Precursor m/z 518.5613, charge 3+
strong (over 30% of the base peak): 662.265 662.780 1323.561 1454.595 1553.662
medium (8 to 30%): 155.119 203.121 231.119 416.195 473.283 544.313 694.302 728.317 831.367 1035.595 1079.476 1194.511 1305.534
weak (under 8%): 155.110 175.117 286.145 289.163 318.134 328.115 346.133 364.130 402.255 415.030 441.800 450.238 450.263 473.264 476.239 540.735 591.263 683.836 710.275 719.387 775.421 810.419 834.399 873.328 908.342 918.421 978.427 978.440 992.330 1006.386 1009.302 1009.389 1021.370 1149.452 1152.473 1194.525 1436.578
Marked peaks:
- y10, 1323.561
- y11, 1454.595
- p, 1553.662
- y10-H2O, 1305.534
- a2, 203.121
- y5, 694.302
- y6, 831.367
- y9, 1194.511
- b2, 231.119
- y6^2+, 416.195
- y8, 1079.476
- y3, 450.238
- y1, 175.117
- y7, 978.440
- y2-NH3, 286.145
- y11-H2O, 1436.578
Sequences that fit:
1. VMEDTFHEDFQR - 99%
Modifications: none
Calculated mass: 1552.6616 Da
Bond coverage: 9 of 11
From protein: Cyclin-Y (D915_004173, A0A4E0RU34)
Protein's organism: Fasciola hepatica
Residues the ladder does not order: E8-D9, F10-Q11

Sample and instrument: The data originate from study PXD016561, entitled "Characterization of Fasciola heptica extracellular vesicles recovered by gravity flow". Species: Fasciola hepatica. Extracellular vesicles from 5 h adult worm excretory-secretory culture, concentrated by gravity flow dialysis (1000 kDa) and 0.2 µm filtered; in-solution trypsin digestion, C18 stage tip, nanoLC-ESI-MS/MS on Orbitrap Fusion, Mascot/Scaffold search. Experimental condition: material: extracellular vesicles from excretory-secretory products; time: adult stage, 5 h culture; extract: gravity flow dialysis isolation. Proteins were digested with trypsin.